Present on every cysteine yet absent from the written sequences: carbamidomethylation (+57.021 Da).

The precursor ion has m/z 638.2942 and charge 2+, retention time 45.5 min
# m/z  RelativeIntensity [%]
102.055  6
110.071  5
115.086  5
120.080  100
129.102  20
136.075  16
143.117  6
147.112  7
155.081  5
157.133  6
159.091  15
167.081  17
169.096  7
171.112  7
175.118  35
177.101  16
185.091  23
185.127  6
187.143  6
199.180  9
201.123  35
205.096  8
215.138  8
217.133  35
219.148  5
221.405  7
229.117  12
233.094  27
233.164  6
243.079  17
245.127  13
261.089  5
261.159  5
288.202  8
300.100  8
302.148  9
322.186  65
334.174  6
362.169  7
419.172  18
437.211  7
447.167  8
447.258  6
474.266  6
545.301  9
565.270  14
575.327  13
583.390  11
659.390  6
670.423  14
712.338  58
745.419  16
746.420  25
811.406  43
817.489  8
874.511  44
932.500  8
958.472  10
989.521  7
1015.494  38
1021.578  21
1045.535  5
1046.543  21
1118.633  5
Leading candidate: EMGFVFQDFR
Reliability: high, 99%
Modified residues: none | Formula: C59H82N14O16S | Calculated mass: 1274.5754 Da | Precursor mass error: -1.2 ppm | Bonds covered: 8 of 9 | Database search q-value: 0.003 | Order not shown by the fragments: E1-M2
Peak labels: 120.080: imm(F) | 322.186: y2 | 712.338: y5 | 811.406: y6 | 1015.494: y8 | 175.118: y1 | 233.094: a2 | 243.079: b2-H2O | 177.101: int. GF-CO | 565.270: y4 | 958.472: y7 | 447.167: b4-H2O | 300.100: b3-H2O | 205.096: int. GF | 437.211: y3 | 102.055: a1 | 261.089: b2

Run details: The sample: organism: Homo sapiens; material: ancient dental calculus; protein fraction: insoluble (GuHCl). Cleaved with trypsin.